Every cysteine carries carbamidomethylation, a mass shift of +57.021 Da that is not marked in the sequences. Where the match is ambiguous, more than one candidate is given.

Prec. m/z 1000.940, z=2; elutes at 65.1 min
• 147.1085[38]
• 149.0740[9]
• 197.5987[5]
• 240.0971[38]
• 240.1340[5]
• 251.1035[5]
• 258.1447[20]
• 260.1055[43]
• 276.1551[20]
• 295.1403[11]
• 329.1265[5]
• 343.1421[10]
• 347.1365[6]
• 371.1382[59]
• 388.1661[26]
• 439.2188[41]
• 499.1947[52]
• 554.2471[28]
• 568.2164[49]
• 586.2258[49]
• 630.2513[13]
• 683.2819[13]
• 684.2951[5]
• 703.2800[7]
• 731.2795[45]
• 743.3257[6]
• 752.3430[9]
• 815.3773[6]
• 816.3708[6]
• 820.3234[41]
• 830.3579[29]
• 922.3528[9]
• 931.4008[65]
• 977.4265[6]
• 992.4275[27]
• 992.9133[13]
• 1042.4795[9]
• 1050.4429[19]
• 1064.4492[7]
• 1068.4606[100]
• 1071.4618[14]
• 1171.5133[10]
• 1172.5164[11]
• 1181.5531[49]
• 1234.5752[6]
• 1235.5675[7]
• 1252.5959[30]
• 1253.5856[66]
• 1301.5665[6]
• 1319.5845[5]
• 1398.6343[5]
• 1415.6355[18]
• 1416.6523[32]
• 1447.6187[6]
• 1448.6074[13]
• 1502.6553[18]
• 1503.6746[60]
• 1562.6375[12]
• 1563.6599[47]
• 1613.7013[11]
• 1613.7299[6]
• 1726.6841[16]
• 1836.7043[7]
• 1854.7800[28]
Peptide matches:
1. (pyro)-QQMQSYALHTFEDYEK 0.99
Matched intensity: 70%; Bonds covered: 14 of 15; Neutral mass: 1999.865 Da
Ion assignments: y2 (276.1551) | y3 (439.2188) | y4 (554.2471) | y5 (683.2819) | y6 (830.3579) | y7 (931.4008) | y8 (1068.4606) | y9 (1181.5531) | y10 (1252.5959) | y11 (1415.6355) | y12 (1502.6553) | b2 (240.0971) | b3 (371.1382) | b4 (499.1947) | b5 (586.2258) | b7 (820.3234) | b10 (1171.5133) | b12 (1447.6187) | b13 (1562.6375) | b15 (1854.7800) | y2-H2O (258.1447) | y8-H2O (1050.4429) | y10-H2O (1234.5752) | y10-NH3 (1235.5675) | y11-NH3 (1398.6343) | y12-NH3²⁺ (743.3257) | y13-NH3 (1613.7013) | b5-H2O (568.2164) | b6-H2O (731.2795) | b11-NH3 (1301.5665) | a3 (343.1421) | prec-NH3²⁺ (992.4275) | internal SY (251.1035) | internal QM (260.1055) | internal MQS-H2O (329.1265) | internal MQS (347.1365) | internal QMQ (388.1661) | b10 13C (1172.5164)

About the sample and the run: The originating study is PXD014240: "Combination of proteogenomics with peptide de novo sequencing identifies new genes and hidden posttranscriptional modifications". Origin (species): Sordaria macrospora. Experimental condition: strain: R19027 (wild type); genotype: wild type; genome: PRJNA391581; material: mycelium; time: 7 days; medium: BMM liquid medium; method: trypsin digestion, pH 8. For digestion, trypsin was used.